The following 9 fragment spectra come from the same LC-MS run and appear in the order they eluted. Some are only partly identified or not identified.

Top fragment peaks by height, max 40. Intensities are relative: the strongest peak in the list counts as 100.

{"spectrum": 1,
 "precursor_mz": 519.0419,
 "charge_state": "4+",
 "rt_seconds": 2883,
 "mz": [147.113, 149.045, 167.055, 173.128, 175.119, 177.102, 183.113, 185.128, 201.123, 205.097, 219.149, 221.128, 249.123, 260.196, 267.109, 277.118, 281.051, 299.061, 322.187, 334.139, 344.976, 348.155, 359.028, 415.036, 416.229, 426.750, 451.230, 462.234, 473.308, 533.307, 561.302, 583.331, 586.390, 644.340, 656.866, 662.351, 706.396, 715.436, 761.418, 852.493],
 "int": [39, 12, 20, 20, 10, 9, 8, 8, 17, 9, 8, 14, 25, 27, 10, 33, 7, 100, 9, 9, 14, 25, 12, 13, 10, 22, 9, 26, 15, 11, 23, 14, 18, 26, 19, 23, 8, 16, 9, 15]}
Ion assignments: no assignments
Assignment: no confident match

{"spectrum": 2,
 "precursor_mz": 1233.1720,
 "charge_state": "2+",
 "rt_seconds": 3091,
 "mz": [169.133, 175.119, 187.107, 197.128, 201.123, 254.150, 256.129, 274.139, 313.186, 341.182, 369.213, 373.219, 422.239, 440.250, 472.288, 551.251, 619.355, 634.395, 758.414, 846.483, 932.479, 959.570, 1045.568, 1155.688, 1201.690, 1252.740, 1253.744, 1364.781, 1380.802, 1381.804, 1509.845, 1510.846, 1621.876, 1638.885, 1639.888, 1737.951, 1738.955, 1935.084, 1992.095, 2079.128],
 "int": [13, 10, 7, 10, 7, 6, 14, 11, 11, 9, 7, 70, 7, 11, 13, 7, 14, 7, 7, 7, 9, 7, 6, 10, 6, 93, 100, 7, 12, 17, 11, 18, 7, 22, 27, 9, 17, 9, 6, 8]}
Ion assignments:
- int PV-CO, 169.133
- y1, 175.119
- b2, 187.107
- int PV, 197.128
- int SI, 201.123
- int GPV, 254.150
- b3-H2O, 256.129
- b3, 274.139
- int SGPV, 341.182
- b4-H2O, 369.213
- y3, 373.219
- int QPPV, 422.239
- y4, 472.288
- y5, 619.355
- int PPVLNI, 634.395
- y7, 846.483
- y8, 959.570
- y10, 1155.688
- y11, 1252.740
- y11 iso1, 1253.744
- y12, 1380.802
- y12 iso1, 1381.804
- y13, 1509.845
- y13 iso1, 1510.846
- y14, 1638.885
- y14 iso1, 1639.888
- y15, 1737.951
- y15 iso1, 1738.955
Assignment: SVSISGPVVEEQPPVLNIFVPTR with an M+1 precursor [30%]; or SVSISGPVVEEQ[Deamidated]PPVLNIFVPTR [25%]
Deamidation and a 13C precursor both add about 1 Da.

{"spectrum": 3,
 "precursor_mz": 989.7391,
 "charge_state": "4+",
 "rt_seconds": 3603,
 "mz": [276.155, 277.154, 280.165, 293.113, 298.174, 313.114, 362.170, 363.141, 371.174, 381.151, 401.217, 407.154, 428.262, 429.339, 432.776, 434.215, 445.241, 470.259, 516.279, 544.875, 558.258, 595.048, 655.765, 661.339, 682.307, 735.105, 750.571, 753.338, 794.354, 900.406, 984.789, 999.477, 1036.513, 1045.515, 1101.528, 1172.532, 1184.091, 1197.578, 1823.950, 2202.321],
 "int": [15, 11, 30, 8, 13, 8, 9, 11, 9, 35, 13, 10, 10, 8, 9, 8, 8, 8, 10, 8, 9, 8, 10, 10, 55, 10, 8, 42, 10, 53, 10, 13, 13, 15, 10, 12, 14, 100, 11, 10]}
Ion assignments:
- y2, 276.155
- int YL, 277.154
- int PTV-H2O, 280.165
- int EY, 293.113
- int PTV, 298.174
- int YPT, 362.170
- b3-H2O, 363.141
- b3, 381.151
- int GSFD, 407.154
- int PTVF, 445.241
- int PTVFA, 516.279
- y6, 682.307
- y7, 753.338
- b6, 794.354
- y8, 900.406
- y9, 999.477
- b17-H2O(2+), 1036.513
- b17(2+), 1045.515
- y11, 1197.578
Assignment: ENHWQVKPDRDLLEEVTYLVEYPTVFAGSFDEK with an M+2 precursor [90%]
Monoisotopic mass: 3952.9159 Da
Explained intensity: 70%
Order taken from the database: E1-H3, W4-V6, K7-T17, Y18-Y22, P23-T24, G28-D31, E32-K33

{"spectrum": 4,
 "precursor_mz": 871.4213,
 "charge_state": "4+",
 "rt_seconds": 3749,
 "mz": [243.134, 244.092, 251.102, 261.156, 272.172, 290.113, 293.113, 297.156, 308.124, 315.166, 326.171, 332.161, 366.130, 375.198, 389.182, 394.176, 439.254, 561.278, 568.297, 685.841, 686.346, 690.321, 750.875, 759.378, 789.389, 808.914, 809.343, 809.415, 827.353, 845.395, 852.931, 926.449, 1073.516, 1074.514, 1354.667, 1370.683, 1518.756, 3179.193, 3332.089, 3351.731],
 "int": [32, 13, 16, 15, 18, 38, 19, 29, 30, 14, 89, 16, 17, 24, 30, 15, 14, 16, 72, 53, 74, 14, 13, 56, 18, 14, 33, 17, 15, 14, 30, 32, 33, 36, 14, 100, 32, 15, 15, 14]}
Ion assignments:
- int EL, 243.134
- int YS, 251.102
- y2, 261.156
- int GYS-H2O, 290.113
- int EY, 293.113
- b3-H2O, 297.156
- int GYS, 308.124
- b3, 315.166
- int PVE, 326.171
- int SDY, 366.130
- y3, 375.198
- int PVEL, 439.254
- y4, 561.278
- int PVELE, 568.297
- y11(2+), 685.841
- y11(2+) iso1, 686.346
- y5, 690.321
- y12(2+), 759.378
- y6, 789.389
- y13(2+), 808.914
- b7-H2O, 809.343
- y13(2+) iso1, 809.415
- b7, 827.353
- y7, 926.449
- y8, 1073.516
- y8 iso1, 1074.514
- y11, 1370.683
Assignment: NTVSDYFPVELEYGYSVFPTVFHVEWNNK with an M+2 precursor [90%]
Monoisotopic mass: 3479.6350 Da
Explained intensity: 79%
Order taken from the database: N1-V3, S4-F7, P8-S16, P19-V21, N28-K29

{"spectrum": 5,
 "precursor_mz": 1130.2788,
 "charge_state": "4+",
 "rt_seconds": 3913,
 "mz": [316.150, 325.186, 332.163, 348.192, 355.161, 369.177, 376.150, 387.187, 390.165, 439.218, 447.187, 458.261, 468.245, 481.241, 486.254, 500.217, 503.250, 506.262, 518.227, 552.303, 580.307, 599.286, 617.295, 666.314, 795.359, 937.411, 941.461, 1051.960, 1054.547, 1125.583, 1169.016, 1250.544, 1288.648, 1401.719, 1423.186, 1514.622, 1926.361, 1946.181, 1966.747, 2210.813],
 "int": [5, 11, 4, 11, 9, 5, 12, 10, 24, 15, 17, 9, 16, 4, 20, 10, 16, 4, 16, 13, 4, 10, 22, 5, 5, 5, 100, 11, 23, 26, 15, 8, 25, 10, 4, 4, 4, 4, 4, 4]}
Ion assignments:
- int DSL, 316.150
- int PQV, 325.186
- int SLM, 332.163
- int AYL, 348.192
- b4-H2O, 355.161
- int PDY, 376.150
- int PYE, 390.165
- y3, 439.218
- int DSLM, 447.187
- a5, 458.261
- b5-H2O, 468.245
- int PGTPQ, 481.241
- b5, 486.254
- int IPYE, 503.250
- y4, 552.303
- int PGTPQV, 580.307
- b6-H2O, 599.286
- b6, 617.295
- int PYELY, 666.314
- int PYELYE, 795.359
- y7, 941.461
- y8, 1054.547
- y9, 1125.583
- y10, 1288.648
- y11, 1401.719
Assignment: AVDSLMPGTPQVC[Carbamidomethyl]VFDNAFHSTMPDYAYLYAIPYELYEK with an M+2 precursor [45%]; or AVDSLMPGTPQVC[Carbamidomethyl]VFDN[Deamidated]AFHSTMPDYAYLYAIPYELYEK with an M+1 precursor [10%]
Deamidation and a 13C precursor both add about 1 Da.

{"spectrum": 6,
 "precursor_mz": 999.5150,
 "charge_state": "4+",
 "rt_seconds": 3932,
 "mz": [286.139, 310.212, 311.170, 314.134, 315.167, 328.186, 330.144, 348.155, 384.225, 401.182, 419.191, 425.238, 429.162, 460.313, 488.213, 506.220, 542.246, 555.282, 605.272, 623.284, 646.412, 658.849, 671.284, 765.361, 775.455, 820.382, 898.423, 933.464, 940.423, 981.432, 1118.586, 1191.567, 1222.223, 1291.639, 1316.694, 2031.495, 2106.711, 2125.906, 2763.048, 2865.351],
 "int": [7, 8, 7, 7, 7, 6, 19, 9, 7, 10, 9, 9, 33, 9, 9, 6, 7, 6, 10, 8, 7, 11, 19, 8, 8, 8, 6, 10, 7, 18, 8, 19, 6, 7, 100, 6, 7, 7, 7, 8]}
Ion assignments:
- int PLV, 310.212
- b4-H2O, 311.170
- int TDP, 314.134
- int LSN, 315.167
- int IVD, 328.186
- int PYS-H2O, 330.144
- int PYS, 348.155
- int APYS, 419.191
- int DPLV, 425.238
- int PTDD, 429.162
- y4, 460.313
- int PYSAS, 506.220
- int PTDDI, 542.246
- b6-H2O, 605.272
- b6, 623.284
- y6, 646.412
- y12(2+), 658.849
- int PTDDIE, 671.284
- b8, 765.361
- y7, 775.455
- b10, 981.432
- y10, 1118.586
- b12, 1191.567
- y12, 1316.694
Assignment: GIASMYAATDPLVIVDGAPYSASLSNIPTDDIESVTVLK with an M+1 precursor [55%]

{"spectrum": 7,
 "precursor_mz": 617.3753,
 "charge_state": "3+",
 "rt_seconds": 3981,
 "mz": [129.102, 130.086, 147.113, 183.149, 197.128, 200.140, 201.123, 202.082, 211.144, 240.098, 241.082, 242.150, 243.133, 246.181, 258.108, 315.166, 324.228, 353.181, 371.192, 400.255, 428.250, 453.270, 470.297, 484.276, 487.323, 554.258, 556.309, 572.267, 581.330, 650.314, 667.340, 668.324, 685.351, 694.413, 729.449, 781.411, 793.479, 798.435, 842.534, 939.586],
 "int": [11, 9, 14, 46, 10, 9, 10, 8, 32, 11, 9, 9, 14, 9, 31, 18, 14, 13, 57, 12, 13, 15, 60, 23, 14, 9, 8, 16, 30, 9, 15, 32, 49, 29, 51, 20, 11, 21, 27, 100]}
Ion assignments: no assignments
Assignment: unknown

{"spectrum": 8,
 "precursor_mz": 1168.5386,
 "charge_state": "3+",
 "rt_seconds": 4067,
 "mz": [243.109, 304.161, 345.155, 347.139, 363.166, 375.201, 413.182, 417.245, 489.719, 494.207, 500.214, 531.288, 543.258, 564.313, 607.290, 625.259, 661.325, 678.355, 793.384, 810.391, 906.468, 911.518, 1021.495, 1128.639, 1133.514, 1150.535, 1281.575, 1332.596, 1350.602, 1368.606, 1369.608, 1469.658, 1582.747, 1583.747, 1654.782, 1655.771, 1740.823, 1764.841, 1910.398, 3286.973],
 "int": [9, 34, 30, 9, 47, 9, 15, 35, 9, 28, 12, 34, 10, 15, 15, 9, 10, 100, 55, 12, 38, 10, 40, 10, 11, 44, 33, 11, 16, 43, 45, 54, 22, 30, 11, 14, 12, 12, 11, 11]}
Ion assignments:
- int NQ, 243.109
- y2, 304.161
- b3-H2O, 345.155
- int SQM, 347.139
- b3, 363.166
- int NFI, 375.201
- int PEW, 413.182
- y3, 417.245
- b4, 494.207
- int PEWS, 500.214
- y4, 564.313
- b5, 607.290
- y5-NH3, 661.325
- y5, 678.355
- y6, 793.384
- y7, 906.468
- y8, 1021.495
- y9-NH3, 1133.514
- y9, 1150.535
- y10, 1281.575
- b12-NH3, 1332.596
- y11-H2O, 1350.602
- y11, 1368.606
- y11 iso1, 1369.608
- y12, 1469.658
- y13, 1582.747
- y13 iso1, 1583.747
- y15, 1740.823
Assignment: FSQMLTNN[Deamidated]GINQPEWSALTSMEDIDNFIER with an M+2 precursor [65%]; or FSQMLTN[Deamidated]NGINQPEWSALTSMEDIDNFIER with an M+2 precursor [10%]; or FSQMLTNNGIN[Deamidated]QPEWSALTSMEDIDNFIER with an M+2 precursor [10%]

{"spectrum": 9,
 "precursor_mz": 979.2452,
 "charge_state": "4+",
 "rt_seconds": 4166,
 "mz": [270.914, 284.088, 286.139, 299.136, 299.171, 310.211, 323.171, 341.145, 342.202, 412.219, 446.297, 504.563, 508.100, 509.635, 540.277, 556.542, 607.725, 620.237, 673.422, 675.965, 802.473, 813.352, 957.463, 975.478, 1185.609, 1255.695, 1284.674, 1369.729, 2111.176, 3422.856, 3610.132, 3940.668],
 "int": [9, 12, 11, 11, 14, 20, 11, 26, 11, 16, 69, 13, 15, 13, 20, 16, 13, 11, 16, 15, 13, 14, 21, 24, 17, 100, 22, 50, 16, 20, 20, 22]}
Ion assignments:
- int IDG, 286.139
- b4-H2O, 299.136
- int NAL, 299.171
- int PLV, 310.211
- int PQD, 341.145
- int LID, 342.202
- b5-H2O, 412.219
- y4, 446.297
- b7-H2O, 540.277
- y6, 673.422
- y7, 802.473
- b12-H2O, 957.463
- b12, 975.478
- b14, 1185.609
- y11, 1255.695
- b15, 1284.674
- y12, 1369.729
Assignment: GTGTIGAGSSVSPLVLIDGMEGDMNALNPQDIENISVLK with an M+1 precursor [45%]; or GTGTIGAGSSVSPLVLIDGMEGDMN[Deamidated]ALNPQDIENISVLK [15%]
Deamidation and a 13C precursor both add about 1 Da.

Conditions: Digest: trypsin. Peptides were fragmented with HCD and the spectra were recorded on Q Exactive.